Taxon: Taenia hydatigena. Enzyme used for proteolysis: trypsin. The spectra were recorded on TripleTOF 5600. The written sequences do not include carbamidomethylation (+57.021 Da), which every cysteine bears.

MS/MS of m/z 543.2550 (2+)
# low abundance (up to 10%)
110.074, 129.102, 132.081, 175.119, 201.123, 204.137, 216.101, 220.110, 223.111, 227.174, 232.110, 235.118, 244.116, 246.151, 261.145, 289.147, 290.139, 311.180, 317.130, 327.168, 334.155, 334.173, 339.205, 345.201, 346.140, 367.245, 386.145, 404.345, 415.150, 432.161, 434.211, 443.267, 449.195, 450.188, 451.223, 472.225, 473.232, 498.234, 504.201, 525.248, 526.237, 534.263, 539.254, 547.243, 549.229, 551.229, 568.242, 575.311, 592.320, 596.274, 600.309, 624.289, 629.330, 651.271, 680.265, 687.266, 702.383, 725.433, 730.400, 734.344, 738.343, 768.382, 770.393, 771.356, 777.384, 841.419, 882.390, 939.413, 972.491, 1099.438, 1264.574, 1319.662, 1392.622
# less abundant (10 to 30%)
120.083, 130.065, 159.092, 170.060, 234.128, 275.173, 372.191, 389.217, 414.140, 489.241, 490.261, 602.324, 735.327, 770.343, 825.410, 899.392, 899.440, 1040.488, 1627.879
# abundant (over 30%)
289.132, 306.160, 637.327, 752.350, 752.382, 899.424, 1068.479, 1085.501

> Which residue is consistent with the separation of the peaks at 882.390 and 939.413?
Taking the difference yields 57.023, in agreement with glycine (G), residue mass 57.021.

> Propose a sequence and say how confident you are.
{"WFDFANTGK": 0.99}

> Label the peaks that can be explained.
y7 752.350 | y8 899.424 | parent 1085.501 | a2 306.160 | y6 637.327 | Imm-W 159.092 | y5 490.261 | Imm-F 120.083 | y7-NH3 735.327 | y2 204.137 | b7 882.390 | b2 334.155 | y5-NH3 473.232 | y7-H2O 734.344 | b8 939.413 | y1-H2O 129.102

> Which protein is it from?
Tegument antigen (TcWFU_000560, A0ABR4QNK1, Taenia crassiceps), residues 49 to 57; number of other genes with the same peptide: 1.

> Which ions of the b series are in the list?
b2, b7 and b8.

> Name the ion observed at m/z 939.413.
That's b8 at m/z 939.413, in other words the first 8 residues (WFDFANTG), charge 1+.